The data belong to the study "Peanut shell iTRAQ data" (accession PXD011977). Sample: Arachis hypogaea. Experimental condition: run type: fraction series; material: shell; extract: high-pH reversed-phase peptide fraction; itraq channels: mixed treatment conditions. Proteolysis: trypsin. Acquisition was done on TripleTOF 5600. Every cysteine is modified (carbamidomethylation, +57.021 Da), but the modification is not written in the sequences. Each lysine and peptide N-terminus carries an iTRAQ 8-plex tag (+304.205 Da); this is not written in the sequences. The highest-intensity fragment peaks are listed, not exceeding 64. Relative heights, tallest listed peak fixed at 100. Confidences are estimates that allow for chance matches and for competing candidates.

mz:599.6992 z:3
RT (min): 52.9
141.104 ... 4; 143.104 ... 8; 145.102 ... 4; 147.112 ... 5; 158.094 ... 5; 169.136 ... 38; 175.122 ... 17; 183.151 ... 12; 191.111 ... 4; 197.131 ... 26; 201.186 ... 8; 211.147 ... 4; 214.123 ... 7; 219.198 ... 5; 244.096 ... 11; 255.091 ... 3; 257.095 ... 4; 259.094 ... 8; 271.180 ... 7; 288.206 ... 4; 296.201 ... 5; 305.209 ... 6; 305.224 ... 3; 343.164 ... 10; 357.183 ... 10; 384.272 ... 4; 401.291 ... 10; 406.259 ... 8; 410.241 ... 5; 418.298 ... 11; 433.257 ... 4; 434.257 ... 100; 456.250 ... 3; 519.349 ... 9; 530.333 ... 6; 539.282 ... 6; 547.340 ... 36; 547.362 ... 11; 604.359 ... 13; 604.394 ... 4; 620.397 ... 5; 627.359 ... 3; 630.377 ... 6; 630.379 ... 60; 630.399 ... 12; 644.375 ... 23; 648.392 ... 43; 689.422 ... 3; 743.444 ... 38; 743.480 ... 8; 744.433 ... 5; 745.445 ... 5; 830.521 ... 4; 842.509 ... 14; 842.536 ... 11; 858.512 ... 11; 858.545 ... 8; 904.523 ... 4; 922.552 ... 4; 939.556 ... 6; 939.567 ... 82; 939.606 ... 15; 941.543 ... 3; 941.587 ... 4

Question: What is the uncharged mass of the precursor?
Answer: 1796.076 Da; that is (m/z − 1.00728) times 3.

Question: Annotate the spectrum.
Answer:
- y_1 +R, 175.122
- y_2 +L, 288.206
- y_3 +L, 401.291
- y_4 +E, 530.333
- y_5 +N, 644.375
- y_6 +V, 743.444
- y_7 +V, 842.509
- y_8 +P, 939.567
- b_1 +E, 434.257
- b_2 +I, 547.340
- b_3 +T, 648.392
- b_4 +P, 745.445
- y_1-NH3, 158.094
- y_2-NH3, 271.180
- y_5-NH3, 627.359
- y_8-NH3, 922.552
- b_3-H2O, 630.377
- a_1, 406.259
- a_2, 519.349
- a_3, 620.397
- internal PV-CO, 169.136
- internal PL-CO, 183.151
- internal PV, 197.131
- internal PL, 211.147
- internal NE, 244.096
- internal PVV, 296.201
- internal VNE, 343.164
- internal PVVN, 410.241
- internal VNEL, 456.250
- internal PVVNE, 539.282

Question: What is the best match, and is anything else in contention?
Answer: EITPLPVVNELLR
Confidence: confident, 99%
Other possibilities: none

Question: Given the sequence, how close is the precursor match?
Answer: That is an error of +2.4 ppm, since the calculated m/z is 599.6978.

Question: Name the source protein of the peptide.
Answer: Lipoxygenase (Ahy_B09g095305, A0A444XDE6), residues 321 to 333 (shared; other genes: 1).

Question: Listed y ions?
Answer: y1, y2, y3, y4, y5, y6, y7 and y8.

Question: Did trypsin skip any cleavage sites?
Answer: None present.